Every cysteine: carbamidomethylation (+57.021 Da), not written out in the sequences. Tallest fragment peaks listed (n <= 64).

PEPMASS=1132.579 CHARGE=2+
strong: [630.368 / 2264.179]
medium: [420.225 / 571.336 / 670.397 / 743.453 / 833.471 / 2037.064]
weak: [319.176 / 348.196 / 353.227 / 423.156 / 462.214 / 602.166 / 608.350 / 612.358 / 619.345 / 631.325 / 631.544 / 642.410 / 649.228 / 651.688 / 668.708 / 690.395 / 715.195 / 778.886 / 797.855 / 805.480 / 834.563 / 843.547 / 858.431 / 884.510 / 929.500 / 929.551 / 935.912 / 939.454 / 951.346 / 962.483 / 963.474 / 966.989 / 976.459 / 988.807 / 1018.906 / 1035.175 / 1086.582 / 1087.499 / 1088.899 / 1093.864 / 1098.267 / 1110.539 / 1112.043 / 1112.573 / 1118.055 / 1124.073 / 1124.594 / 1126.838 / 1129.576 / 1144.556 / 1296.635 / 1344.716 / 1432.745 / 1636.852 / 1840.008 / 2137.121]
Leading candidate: AGVPVFVYSGDQDSVIPLTGSR 90%
Modifications: none
Backbone bonds with an ion: 10 of 21
Precursor neutral mass: 2263.143 Da
Stretches of unproven order: A1-V3, P4-F6, G10-D13, S14-V15, P17-L18, G20-R22
Fragment assignments:
- 319.176: y3
- 420.225: y4
- 630.368: y6
- 743.453: y7
- 929.551: y9
- 1344.716: y13
- 2037.064: y19
- 571.336: b6
- 670.397: b7
- 833.471: b8
- 612.358: y6-18
- 642.410: a7
- 1124.073: precursor-17^2
- 2264.179: precursor
- 423.156: internal YSGD

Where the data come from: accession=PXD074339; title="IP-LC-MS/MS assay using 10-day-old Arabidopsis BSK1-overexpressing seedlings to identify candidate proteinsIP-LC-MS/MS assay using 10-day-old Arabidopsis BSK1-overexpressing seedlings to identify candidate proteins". Biological source: Arabidopsis thaliana. Experimental condition: material: seedlings; time: 10 days; extract: anti-GFP immunoprecipitation. The digestion used trypsin. Data were collected with CID fragmentation on timsTOF Pro.